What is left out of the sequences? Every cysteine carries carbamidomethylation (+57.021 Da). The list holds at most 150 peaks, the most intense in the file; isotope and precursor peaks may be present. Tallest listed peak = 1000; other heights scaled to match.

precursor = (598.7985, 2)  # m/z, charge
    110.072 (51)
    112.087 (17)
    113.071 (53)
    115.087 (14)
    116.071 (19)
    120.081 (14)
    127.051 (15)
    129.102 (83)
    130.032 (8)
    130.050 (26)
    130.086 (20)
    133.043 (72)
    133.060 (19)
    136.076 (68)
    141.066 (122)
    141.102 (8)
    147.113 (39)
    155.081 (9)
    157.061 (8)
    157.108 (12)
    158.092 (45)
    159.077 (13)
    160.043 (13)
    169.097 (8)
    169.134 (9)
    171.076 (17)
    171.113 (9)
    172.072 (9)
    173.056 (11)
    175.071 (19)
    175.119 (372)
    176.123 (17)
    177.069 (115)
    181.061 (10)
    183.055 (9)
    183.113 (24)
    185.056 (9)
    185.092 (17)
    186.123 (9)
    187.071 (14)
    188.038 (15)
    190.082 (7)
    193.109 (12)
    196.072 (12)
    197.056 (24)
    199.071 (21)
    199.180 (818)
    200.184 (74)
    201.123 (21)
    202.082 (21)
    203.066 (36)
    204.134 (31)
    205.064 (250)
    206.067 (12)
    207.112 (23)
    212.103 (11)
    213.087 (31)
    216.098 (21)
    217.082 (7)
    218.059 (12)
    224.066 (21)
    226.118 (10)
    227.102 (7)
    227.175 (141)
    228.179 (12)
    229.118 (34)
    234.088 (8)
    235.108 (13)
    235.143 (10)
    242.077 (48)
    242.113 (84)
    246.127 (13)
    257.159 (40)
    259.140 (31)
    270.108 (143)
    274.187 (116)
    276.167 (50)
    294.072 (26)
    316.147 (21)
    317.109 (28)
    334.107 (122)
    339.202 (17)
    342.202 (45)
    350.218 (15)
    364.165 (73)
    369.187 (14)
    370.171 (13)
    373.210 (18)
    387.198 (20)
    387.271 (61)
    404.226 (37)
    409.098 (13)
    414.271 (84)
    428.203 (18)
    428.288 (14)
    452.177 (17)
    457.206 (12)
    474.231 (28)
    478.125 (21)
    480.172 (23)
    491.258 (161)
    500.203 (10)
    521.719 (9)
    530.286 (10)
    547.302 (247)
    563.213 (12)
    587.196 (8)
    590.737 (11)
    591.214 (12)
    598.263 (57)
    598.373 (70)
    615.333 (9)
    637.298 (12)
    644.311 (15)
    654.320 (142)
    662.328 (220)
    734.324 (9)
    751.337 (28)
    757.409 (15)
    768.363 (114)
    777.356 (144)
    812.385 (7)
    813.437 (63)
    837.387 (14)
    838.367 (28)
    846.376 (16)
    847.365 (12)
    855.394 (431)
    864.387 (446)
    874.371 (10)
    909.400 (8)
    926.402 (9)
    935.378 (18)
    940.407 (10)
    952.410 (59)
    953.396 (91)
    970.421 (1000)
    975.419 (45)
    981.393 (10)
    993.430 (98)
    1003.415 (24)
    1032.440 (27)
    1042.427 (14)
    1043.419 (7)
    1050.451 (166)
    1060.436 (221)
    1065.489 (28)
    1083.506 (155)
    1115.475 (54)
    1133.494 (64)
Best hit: IIDSNYSQTR - 99%
Mods: none
Calculated mass: 1195.5833 Da
Share of listed intensity explained: 49%
Backbone bonds with an ion: 9 of 9
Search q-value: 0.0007
Measured neutral mass: 1195.582 Da
Residues whose order the peaks leave open: none
Annotated peaks:
* 175.12 = y1
* 276.17 = y2
* 404.23 = y3
* 491.26 = y4
* 654.32 = y5
* 768.36 = y6
* 855.39 = y7
* 428.20 = y7²⁺
* 970.42 = y8
* 1083.51 = y9
* 227.18 = b2
* 342.20 = b3
* 157.11 = y1-H2O
* 158.09 = y1-NH3
* 259.14 = y2-NH3
* 387.20 = y3-NH3
* 474.23 = y4-NH3
* 637.30 = y5-NH3
* 751.34 = y6-NH3
* 837.39 = y7-H2O
* 838.37 = y7-NH3
* 952.41 = y8-H2O
* 953.40 = y8-NH3
* 1065.49 = y9-H2O
* 199.18 = a2
* 175.07 = internal DS-CO
* 185.06 = internal DS-H2O
* 201.12 = internal ID-CO
* 202.08 = internal SN
* 203.07 = internal DS
* 216.10 = internal SQ
* 229.12 = internal ID
* 317.11 = internal DSN
* 452.18 = internal SNYS
* 480.17 = internal DSNY
* 112.09 = R-NH3 immonium
* 136.08 = Y immonium
* 176.12 = y1 13C
* 200.18 = a2 13C
* 228.18 = b2 13C

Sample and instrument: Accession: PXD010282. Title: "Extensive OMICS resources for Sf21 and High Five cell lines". Species listed for the study: Spodoptera frugiperda and Trichoplusia ni. Experimental condition: strain: Sf21; material: cells; extract: tryptic peptides, high pH reversed-phase prefractionated; method: MaxQuant Andromeda peak list, HCD FTMS. Proteins were proteolysed with trypsin. Multiply charged fragments may be listed at their singly charged m/z, since the data were charge-deconvoluted.